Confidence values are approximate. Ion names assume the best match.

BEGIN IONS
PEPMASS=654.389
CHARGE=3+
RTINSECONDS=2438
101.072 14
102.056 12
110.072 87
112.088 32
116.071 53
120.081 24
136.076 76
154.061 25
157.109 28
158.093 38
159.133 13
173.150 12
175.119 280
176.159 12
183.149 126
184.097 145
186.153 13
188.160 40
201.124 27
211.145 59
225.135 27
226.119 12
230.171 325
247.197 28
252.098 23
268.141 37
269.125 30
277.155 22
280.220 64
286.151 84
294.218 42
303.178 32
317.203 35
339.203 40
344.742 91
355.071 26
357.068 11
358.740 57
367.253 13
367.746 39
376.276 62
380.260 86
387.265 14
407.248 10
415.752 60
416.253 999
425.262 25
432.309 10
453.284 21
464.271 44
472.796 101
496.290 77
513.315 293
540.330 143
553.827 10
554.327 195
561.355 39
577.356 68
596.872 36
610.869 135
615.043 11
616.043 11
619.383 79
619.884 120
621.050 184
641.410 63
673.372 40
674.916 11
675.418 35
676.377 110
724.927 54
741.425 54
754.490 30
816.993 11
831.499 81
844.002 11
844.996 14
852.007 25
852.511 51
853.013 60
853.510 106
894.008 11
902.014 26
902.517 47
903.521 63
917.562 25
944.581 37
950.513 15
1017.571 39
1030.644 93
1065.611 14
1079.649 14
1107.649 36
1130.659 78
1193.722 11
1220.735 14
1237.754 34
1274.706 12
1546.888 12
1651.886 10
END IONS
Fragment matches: 175.119 [y1] | 303.178 [y2] | 513.315 [y4] | 741.425 [y5] | 1017.571 [y7] | 1130.659 [y8] | 294.218 [b1^2] | 358.740 [b2^2] | 831.499 [b3] | 416.253 [b3^2] | 944.581 [b4] | 472.796 [b4^2] | 1107.649 [b5] | 554.327 [b5^2] | 1220.735 [b6] | 610.869 [b6^2] | 724.927 [b7^2] | 157.109 [y1-18] | 158.093 [y1-17] | 286.151 [y2-17] | 496.290 [y4-17] | 407.248 [b3-18^2] | 1079.649 [a5] | 183.149 [internal PI-28] | 211.145 [internal PI] | 277.155 [internal LY] | 339.203 [internal PIQ] | 101.072 [Imm-Q] | 102.056 [Imm-E] | 112.088 [Imm-R-17] | 136.076 [Imm-Y] | 230.171 [intact tag]
Interpretation: [+229.1629]-K[+229.1629]EDLYLK[+100.0160]PIQR, highly likely
Modified residues: a TMT 6/10/11-plex tag on the N-terminus, a TMT 6/10/11-plex tag on K1 and succinylation on K7; Formula: C84[13C]8H151N19[15N]2O25; Bonds covered: 9 of 10; From protein: Elongation factor 2 (Eef2, P58252); Neutral mass: 1960.145 Da; Stretches of unproven order: P8-I9

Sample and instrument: Sample organism: Mus musculus. The sample: strain: C57BL/6 background; material: tibialis anterior muscle; health: mixed: healthy and Duchenne muscular dystrophy models; time: 80 weeks of age; multiplexed genotypes: wild type, mdx, mdx52 (3 mice each); fraction: IEF fraction 61. Digestion enzyme: trypsin. Which instrument and fragmentation? Q Exactive and HCD.